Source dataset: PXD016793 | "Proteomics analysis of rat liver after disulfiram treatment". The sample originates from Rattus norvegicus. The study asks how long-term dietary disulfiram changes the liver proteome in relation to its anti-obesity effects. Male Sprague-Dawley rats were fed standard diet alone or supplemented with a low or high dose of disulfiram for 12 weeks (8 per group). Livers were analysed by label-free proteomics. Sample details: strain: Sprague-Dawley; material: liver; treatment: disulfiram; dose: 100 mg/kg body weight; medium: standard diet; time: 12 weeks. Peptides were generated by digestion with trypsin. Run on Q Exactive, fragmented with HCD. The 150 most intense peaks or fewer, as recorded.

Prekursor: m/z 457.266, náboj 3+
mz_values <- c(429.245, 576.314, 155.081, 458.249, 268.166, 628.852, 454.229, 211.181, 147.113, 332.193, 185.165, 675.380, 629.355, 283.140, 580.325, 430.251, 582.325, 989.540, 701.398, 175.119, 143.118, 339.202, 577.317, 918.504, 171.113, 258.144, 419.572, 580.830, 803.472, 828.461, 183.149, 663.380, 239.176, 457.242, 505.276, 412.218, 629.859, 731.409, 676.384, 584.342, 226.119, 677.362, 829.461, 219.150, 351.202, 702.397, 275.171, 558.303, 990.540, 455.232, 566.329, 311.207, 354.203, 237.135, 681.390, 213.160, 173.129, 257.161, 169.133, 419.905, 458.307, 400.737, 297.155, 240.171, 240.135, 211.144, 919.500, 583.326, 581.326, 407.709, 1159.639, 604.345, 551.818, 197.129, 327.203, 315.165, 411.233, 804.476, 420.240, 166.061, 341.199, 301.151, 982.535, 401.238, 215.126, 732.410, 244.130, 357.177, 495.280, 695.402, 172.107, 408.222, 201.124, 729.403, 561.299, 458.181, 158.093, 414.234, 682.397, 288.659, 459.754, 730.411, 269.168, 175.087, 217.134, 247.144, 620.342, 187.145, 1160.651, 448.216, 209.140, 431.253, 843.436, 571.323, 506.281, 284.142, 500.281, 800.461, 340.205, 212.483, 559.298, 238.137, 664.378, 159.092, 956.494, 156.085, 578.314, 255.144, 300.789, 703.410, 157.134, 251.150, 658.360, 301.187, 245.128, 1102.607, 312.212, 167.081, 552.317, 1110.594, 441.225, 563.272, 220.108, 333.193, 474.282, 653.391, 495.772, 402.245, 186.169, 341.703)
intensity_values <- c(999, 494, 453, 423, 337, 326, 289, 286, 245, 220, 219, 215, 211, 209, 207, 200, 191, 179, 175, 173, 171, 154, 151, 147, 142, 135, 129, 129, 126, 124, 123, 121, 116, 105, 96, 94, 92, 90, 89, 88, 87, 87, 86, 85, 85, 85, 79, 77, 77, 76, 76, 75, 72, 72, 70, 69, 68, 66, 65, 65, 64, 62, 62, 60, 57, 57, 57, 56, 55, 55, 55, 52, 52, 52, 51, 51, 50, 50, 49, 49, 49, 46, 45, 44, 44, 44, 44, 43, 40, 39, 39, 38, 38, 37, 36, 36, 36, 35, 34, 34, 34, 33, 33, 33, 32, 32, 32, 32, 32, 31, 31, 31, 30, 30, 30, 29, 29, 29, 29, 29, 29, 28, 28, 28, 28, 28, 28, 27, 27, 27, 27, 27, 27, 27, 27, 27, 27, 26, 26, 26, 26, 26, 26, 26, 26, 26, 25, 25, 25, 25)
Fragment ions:
| m/z | ion |
|---|---|
| 429.245 | y4 |
| 576.314 | y5 |
| 155.081 | internal PG |
| 268.166 | b3 |
| 628.852 | y12^2+ |
| 454.229 | internal PGLAD |
| 147.113 | y1 |
| 332.193 | y3 |
| 675.380 | y6 |
| 629.355 | y12^2+ 13C |
| 283.140 | internal PGQ |
| 580.325 | y11^2+ |
| 430.251 | y4 13C |
| 582.325 | internal PGLADK |
| 989.540 | y9 |
| 143.118 | internal GL-CO |
| 339.202 | b7-H2O^2+ |
| 577.317 | y5 13C |
| 918.504 | y8 |
| 171.113 | internal GL |
| 258.144 | y2-NH3 |
| 419.572 | y12^3+ |
| 580.830 | y11^2+ 13C |
| 803.472 | y7 |
| 183.149 | a2 |
| 412.218 | y4-NH3 |
| 629.859 | y12^2+ 13C2 |
| 676.384 | y6 13C |
| 219.150 | internal VF-CO |
| 275.171 | y2 |
| 990.540 | y9 13C |
| 455.232 | internal PGLAD 13C |
| 257.161 | y2-H2O |
| 419.905 | y12^3+ 13C |
| 240.171 | a3 |
| 211.144 | b2 |
| 919.500 | y8 13C |
| 583.326 | internal PGLADK 13C |
| 1159.639 | y11 |
| 551.818 | y10^2+ |
| 315.165 | y3-NH3 |
| 411.233 | y4-H2O |
| 804.476 | y7 13C |
| 420.240 | y12^3+ 13C2 |
| 215.126 | y4^2+ |
| 244.130 | internal DK |
| 357.177 | internal GLAD |
| 495.280 | y9^2+ |
| 695.402 | b7 |
| 414.234 | internal ADKV |
| 288.659 | y5^2+ |
| 459.754 | y8^2+ |
| 269.168 | b3 13C |
| 217.134 | internal FP-CO |
| 247.144 | internal VF |
| 620.342 | y12-NH3^2+ |
| 1160.651 | y11 13C |
| 431.253 | y4 13C2 |
| 571.323 | y11-H2O^2+ |
| 284.142 | internal PGQ 13C |
| 156.085 | internal PG 13C |
| 658.360 | y6-NH3 |
| 245.128 | internal FP |
| 552.317 | y10^2+ 13C |
| 333.193 | y3 13C |
Peptide candidates:
1. IPGLADKVFPGQK (99%)
Calculated monoisotopic mass: 1368.7765 Da
Intensity explained: 61%
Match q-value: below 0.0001
From protein: Cytochrome P450 2D3 (Cyp2d3, P12938)
Species: Rattus norvegicus
Residues the ladder does not order: none